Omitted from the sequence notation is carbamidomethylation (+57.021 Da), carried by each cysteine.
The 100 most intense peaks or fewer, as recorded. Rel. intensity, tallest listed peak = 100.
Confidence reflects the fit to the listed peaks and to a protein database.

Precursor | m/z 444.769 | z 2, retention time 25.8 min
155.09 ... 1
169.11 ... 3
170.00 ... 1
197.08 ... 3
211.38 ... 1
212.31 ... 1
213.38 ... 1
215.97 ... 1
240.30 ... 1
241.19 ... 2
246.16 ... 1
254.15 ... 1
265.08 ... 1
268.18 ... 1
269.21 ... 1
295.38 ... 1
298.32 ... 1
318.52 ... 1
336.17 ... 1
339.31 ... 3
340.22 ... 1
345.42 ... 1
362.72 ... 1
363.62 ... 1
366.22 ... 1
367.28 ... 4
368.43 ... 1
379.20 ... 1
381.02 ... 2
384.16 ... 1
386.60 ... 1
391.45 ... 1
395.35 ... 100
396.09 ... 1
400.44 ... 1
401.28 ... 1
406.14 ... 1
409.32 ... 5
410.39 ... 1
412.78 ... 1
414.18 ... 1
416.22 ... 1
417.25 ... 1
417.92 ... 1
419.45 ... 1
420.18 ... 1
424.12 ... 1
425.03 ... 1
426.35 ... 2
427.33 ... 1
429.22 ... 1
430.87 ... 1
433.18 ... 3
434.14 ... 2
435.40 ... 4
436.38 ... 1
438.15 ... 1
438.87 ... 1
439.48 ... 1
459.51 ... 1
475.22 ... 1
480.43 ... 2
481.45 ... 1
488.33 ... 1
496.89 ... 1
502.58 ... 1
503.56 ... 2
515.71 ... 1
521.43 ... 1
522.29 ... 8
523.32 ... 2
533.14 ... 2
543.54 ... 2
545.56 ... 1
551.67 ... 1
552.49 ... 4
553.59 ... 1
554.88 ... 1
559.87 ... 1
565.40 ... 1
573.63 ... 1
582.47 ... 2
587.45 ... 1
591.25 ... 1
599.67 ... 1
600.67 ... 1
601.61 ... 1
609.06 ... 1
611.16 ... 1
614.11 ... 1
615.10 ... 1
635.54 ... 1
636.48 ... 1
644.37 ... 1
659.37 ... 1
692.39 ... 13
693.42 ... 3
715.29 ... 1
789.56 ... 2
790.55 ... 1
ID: VPGLLYAR
Chance of being right: 0.99
Also possible: -
Molecular formula: C42H69N11O10 | Bond coverage: 4 of 7 | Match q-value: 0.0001 | Source protein: RNA-editing ligase 2, mitochondrial (REL2, P86925) | Position in protein: 200-207 | Order not shown by the fragments: G3-L4, Y6-R8
Fragment annotation:
409.32 y3 +YAR
522.29 y4 +L
692.39 y6 +GL
789.56 y7 +P
395.35 y7^2
197.08 b2 +VP
367.28 b4 +GL
480.43 b5 +L
169.11 a2
339.31 a4
368.43 b4 M+1
410.39 y3 M+1
481.45 b5 M+1
523.32 y4 M+1
693.42 y6 M+1
790.55 y7 M+1

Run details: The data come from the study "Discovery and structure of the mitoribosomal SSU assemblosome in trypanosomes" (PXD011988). Species of origin: Trypanosoma brucei brucei TREU927. Affinity-purified small subunit assembly intermediate of the Trypanosoma brucei mitochondrial ribosome was analysed by LC-MS/MS to inventory mitoribosomal proteins and maturation factors. The inventory supported a cryo-EM structure. No comparison groups are designed. Sample details: strain: TREU927; material: affinity-purified mitoribosomal small subunit assembly intermediate. Cleaved with trypsin. Recorded on LTQ Orbitrap Elite. Expect fragment mass errors of up to 0.5 m/z.